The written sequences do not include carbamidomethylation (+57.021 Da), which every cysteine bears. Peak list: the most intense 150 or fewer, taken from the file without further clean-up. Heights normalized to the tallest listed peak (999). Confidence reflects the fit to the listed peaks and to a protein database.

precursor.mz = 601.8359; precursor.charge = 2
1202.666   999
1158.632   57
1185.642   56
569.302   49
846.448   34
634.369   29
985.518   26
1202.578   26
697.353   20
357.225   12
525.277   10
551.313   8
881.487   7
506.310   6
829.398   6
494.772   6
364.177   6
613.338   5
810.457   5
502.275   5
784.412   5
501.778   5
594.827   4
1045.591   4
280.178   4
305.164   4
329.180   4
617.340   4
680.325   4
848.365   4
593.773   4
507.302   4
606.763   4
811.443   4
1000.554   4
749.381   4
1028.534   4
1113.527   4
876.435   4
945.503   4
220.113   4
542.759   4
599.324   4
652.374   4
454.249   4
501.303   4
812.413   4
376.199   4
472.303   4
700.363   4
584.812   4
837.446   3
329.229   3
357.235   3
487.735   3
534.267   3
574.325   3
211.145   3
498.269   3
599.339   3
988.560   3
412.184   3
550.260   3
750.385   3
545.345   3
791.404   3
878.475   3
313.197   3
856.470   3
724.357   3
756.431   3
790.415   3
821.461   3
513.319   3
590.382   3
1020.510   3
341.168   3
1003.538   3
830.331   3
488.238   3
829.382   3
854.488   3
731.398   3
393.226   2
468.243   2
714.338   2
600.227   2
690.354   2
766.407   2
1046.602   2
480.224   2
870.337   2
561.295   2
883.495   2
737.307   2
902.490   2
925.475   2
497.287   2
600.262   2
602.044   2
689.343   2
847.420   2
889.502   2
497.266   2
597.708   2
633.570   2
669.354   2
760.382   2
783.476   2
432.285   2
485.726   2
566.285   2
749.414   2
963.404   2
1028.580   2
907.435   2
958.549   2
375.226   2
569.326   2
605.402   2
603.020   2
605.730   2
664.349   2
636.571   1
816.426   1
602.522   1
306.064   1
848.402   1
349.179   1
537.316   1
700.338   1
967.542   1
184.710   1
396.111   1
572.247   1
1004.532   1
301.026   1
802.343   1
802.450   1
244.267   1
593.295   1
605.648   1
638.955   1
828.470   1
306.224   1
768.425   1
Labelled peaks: 393.23 [y3+ +AFR] | 506.31 [y4+ +L] | 634.37 [y5+ +Q] | 846.45 [y7+ +PD] | 501.78 [y8++ +R] | 551.31 [y9++ +V] | 357.23 [b3+ +TVR] | 569.30 [b5+ +PD] | 810.46 [b7+ +QL] | 881.49 [b8+ +A] | 305.16 [y2-NH3+] | 376.20 [y3-NH3+] | 617.34 [y5-NH3+] | 985.52 [y8-NH3+] | 329.23 [a3+] | 1202.67 [precursor+] | 502.28 [y8++ iso1]
First choice: TVRPDQLAFR 90%
Formula: C53H87N17O15
Mass error: +0.4 ppm
Matched intensity: 71%
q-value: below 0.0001
From protein: N-acyl-L-amino acid amidohydrolase (CCNA_03347, A0A0H3CEN1)

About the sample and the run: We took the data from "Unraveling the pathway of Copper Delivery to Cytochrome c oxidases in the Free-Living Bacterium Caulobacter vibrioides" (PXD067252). This sample is of Caulobacter vibrioides NA1000 origin. Experimental condition: strain: NA1000; material: whole cells. The digest was prepared with trypsin. What were the spectra measured on? timsTOF Pro.